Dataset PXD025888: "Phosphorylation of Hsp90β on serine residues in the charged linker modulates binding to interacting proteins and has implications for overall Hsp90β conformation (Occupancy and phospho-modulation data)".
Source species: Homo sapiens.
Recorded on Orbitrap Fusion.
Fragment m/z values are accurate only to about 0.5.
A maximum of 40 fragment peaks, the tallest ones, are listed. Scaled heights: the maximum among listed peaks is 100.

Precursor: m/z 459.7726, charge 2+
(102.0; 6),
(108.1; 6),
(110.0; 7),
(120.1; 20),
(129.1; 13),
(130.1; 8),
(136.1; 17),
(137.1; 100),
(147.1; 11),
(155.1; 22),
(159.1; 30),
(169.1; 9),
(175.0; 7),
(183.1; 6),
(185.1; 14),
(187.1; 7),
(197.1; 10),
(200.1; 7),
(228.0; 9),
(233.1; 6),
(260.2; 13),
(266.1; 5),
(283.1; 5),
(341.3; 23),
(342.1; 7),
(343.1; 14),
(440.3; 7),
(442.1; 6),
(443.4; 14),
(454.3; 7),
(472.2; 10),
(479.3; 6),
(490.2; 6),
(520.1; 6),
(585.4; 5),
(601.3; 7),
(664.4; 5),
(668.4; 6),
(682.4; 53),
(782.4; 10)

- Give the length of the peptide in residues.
  A total of 7 residues.

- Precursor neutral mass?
  The calculation (m/z − 1.00728) × 2 returns 917.531 Da.

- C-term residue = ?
  Residue: lysine (K).

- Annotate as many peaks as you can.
  155.1 is y1 +K[Label:13C(6)15N(2)], 341.3 is y2 +W, 440.3 is y3 +V, 668.4 is y5 +ID, 782.4 is y6 +N, 479.3 is b4, 137.1 is y1-H2O, 233.1 is b2-H2O, 159.1 is immonium W

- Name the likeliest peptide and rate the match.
  K[Label:13C(6)15N(2)]NIDVWK[Label:13C(6)15N(2)]
Match confidence: very high, 99%
Competing matches: n/a

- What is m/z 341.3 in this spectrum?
  It is y2 at m/z 341.3: the last 2 residues (WK), charge 1+.